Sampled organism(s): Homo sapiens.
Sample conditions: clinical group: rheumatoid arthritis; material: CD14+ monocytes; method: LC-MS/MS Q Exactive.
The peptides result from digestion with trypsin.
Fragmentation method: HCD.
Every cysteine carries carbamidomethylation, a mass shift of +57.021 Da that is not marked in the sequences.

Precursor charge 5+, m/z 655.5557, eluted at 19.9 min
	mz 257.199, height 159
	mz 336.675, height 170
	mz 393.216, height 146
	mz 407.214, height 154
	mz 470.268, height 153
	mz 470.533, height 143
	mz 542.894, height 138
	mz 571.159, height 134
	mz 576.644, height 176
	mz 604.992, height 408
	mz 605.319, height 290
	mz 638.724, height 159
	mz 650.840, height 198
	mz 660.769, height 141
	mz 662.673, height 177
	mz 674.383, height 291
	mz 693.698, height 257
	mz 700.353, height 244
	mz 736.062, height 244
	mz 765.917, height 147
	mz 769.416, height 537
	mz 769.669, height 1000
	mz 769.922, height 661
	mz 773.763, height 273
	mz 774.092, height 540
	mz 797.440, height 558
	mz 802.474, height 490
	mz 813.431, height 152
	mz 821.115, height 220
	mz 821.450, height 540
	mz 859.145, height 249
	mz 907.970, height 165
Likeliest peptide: AQSREQLAALKKHHEEEIVHHKKEIER
P(correct): 0.90
Also possible: none
Theoretical neutral mass: 3272.7490 Da
Share of listed intensity explained: 47%
Bonds covered: 10 of 26
From protein: ATPase inhibitor, mitochondrial (ATP5IF1, Q9UII2)
Position in protein: 61-87
Neutral mass: 3272.742 Da
Ions assigned:
mz,ion
797.440,y19^3+
774.092,y18^3+ iso1
821.450,y20^3+ iso1
802.474,y6
604.992,y14^3+
674.383,y5
773.763,y18^3+
736.062,y17^3+
821.115,y20^3+
662.673,b17^3+
576.644,b15^3+
407.214,b7^2+
470.268,y7^2+
813.431,b7